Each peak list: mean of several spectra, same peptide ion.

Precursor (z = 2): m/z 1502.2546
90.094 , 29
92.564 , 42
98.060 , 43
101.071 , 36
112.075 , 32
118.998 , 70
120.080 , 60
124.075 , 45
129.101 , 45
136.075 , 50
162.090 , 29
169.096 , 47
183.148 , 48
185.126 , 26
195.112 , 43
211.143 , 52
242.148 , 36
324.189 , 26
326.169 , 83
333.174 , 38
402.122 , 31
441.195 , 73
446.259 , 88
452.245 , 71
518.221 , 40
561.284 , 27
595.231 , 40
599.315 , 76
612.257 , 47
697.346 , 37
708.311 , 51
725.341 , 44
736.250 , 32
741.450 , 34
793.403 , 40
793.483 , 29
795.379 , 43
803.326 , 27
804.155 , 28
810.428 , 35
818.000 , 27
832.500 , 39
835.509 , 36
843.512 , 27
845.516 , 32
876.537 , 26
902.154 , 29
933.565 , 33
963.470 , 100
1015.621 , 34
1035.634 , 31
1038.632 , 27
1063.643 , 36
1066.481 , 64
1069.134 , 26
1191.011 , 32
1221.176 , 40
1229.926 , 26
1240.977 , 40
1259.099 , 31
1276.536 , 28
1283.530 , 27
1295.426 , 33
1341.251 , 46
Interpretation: LPLDDNGILFIEN(deam)VGNLVCPASFDLGEK, tentative, 45% or LPLDDNGILFIENVGN(deam)LVCPASFDLGEK, speculative, 30% or LPLDDN(deam)GILFIENVGNLVCPASFDLGEK, speculative, 15%
From protein: Hydrogenase maturation factor HypB (hypB, P0AAN3) | Protein's organism: Escherichia coli
Peak annotations (first sequence):
120.080	imm(F)
129.101	y1-H2O+
183.148	a2+
211.143	b2+
326.169	internal-PLD
333.174	y3+
402.122	internal-DDNG
441.195	internal-PLDD
446.259	y4+
518.221	internal-PASFD
561.284	y5+
612.257	internal-PLDDNG
697.346	a7+
708.311	b7-NH3+
725.341	b7+
795.379	y7+
963.470	y9+
1066.481	y10+

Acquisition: The sample was taken from Escherichia coli. These are HCD spectra.